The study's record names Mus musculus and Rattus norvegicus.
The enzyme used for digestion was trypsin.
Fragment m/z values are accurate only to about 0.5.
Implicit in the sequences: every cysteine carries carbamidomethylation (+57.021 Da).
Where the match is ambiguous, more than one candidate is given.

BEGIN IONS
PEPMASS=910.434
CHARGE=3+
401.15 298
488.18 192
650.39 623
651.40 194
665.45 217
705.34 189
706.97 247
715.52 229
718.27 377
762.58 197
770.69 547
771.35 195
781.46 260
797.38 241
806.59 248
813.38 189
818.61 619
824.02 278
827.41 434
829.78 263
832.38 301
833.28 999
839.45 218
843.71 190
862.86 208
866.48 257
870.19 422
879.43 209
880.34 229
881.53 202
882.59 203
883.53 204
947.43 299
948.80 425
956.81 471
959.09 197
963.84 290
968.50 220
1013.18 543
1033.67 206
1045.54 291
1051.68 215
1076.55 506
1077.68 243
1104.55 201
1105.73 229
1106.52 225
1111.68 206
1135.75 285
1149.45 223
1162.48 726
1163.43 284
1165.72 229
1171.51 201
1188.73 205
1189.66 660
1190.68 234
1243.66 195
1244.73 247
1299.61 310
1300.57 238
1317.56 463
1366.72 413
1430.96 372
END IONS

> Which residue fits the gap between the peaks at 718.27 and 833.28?
gap=115.01; residue=aspartate (D); residue mass=115.03

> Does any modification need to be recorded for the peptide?
Negative.

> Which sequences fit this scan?
REDSMVDNSQHLQIEELMNALEK, probability 99%

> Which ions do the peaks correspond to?
b3 401.15, b4 488.18, b11^2 650.39, y6 705.34, b12^2 or y12-H2O^2 706.97, b6 718.27, b13^2 770.69, y7 818.61, b14^2 827.41, b7 833.28, y8 or b8 947.43, y16^2 948.80, b16^2 956.81, b17^2 1013.18, y9 1076.55, y9 M+1 1077.68, b19^2 1135.75, b10 1162.48, b10 M+1 1163.43, b20^2 or y10-H2O 1171.51, y10 1189.66, y10 M+1 1190.68, b11 1299.61, b11 M+1 1300.57, y11 1317.56, y12 1430.96

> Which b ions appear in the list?
b3, b4, b6, b7, b10, b11, b13, b14, b16, b17 and b19.

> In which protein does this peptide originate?
ERC protein 2 (Erc2, Q6PH08, Mus musculus), residues 789 to 811; it is shared, with other genes numbering 1.

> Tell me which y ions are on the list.
y6, y7, y9, y10, y11, y12 and y16.

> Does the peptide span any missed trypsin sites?
n = 1; after R1.